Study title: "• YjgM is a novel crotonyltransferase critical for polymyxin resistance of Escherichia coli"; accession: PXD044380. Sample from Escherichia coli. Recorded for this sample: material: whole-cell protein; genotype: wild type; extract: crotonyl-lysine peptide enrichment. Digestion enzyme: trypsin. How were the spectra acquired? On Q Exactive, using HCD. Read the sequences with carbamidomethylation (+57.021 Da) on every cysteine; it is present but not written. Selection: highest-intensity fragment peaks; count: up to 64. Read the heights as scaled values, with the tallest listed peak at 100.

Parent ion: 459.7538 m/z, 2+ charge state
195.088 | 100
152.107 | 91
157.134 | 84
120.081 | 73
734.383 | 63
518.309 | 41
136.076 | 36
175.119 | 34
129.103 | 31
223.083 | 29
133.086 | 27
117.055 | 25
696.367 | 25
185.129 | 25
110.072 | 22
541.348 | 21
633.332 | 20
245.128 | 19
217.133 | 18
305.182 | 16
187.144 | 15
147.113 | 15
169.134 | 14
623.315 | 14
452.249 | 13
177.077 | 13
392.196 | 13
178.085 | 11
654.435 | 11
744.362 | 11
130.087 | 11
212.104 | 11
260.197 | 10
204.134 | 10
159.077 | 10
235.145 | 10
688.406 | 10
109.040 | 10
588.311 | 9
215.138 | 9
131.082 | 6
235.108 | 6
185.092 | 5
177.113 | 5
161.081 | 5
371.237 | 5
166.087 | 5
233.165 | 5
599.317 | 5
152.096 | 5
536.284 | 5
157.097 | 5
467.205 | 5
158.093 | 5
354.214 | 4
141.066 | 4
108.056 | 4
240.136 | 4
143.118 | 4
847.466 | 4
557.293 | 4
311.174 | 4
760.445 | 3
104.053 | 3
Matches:
1) ALTDFK[Crotonyl]R (prob. 0.99)
Chemical formula: C42H67N11O12; Precursor mass error: -4.4 ppm; Protein: Inducible lysine decarboxylase (cadA, P0A9H4); Protein positions: 552-558; Species: Escherichia coli; Precursor neutral mass: 917.493 Da; Residues the ladder does not order: none
Peaks accounted for: 175.119 y1; 371.237 y2; 518.309 y3; 633.332 y4; 734.383 y5; 847.466 y6; 185.129 b2; 158.093 y1-17; 354.214 y2-17; 157.134 a2; 120.081 immonium F